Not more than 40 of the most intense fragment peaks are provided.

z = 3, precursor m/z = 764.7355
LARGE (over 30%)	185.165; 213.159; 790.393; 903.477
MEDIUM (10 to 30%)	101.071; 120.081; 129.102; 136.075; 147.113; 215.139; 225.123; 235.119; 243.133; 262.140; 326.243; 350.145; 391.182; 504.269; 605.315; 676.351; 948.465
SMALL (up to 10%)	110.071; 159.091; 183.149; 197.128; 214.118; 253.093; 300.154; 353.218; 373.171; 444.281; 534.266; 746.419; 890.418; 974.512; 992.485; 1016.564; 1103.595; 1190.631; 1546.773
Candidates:
1. LVLAPHDPMQSSLLNATLEDK (99%)
Mods: none
Chemical formula: C100H166N26O33S
Precursor error: +0.7 ppm
Share of listed intensity explained: 82%
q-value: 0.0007
Neutral mass: 2291.185 Da
Stretches of unproven order: L1-V2, P5-D7, P8-M9
Fragment assignments: y1 at 147.113, y2 at 262.140, y3 at 391.182, y4 at 504.269, y5 at 605.315, y6 at 676.351, y7 at 790.393, y8 at 903.477, y9 at 1016.564, y10 at 1103.595, y11 at 1190.631, y14 at 1546.773, y17 2+ at 948.465, b2 at 213.159, b3 at 326.243, b7 at 746.419, b9 at 974.512, y1-H2O at 129.102, y3-H2O at 373.171, a2 at 185.165, int TL-H2O at 197.128, int TL at 215.139, int LE-H2O at 225.123, int PH at 235.119, int LE at 243.133, int HD at 253.093, int PHD at 350.145, Imm-Q at 101.071, Imm-H at 110.071

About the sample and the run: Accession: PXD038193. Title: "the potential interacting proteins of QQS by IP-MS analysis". The analysed material came from Arabidopsis thaliana. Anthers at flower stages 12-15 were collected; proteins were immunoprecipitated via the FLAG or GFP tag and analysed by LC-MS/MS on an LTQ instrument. Experimental condition: material: anthers; time: flower stage 12-15; genotype: QQS overexpression (35S:QQS-Flag); extract: anti-FLAG immunoprecipitation. Proteolysis: trypsin. Instrument used: LTQ. Fragmentation used: HCD.